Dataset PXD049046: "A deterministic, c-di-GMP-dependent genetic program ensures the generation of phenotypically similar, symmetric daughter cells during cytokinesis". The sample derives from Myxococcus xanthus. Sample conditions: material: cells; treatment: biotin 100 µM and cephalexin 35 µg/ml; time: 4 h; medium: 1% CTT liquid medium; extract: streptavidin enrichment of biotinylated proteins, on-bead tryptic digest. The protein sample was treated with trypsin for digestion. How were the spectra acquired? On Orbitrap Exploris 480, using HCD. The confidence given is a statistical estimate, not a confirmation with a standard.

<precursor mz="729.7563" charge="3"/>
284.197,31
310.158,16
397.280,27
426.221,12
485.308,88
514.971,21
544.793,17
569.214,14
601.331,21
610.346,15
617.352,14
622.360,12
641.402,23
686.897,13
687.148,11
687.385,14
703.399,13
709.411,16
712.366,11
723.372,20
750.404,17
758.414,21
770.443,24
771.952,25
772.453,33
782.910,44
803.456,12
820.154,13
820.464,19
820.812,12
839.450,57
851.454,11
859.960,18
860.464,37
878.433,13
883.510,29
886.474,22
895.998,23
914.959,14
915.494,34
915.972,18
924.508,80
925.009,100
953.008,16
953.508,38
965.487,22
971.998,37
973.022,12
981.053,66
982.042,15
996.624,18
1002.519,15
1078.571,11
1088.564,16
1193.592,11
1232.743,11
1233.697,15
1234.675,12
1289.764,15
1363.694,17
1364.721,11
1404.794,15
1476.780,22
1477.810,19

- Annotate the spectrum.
  485.308 [y5], 641.402 [y7 +GV], 770.443 [y8 +E], 883.510 [y9 +L], 996.624 [y10 +L], 1232.743 [y12 +HV], 1289.764 [y13 +G], 1404.794 [y14 +N(deam)], 782.910 [y15(2+) +C(cam)], 839.450 [y16(2+) +L], 895.998 [y17(2+) +L], 924.508 [y18(2+) +G], 981.053 [y19(2+) +I], 397.280 [b4], 709.411 [b13(2+)], 915.494 [y18-H2O(2+)], 284.197 [internal-LIG], 925.009 [y18(2+) M+1]

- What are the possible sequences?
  {"ILIGLLC(cam)N(deam)GHVLLEGVPGLAK": "very strong, 98%"}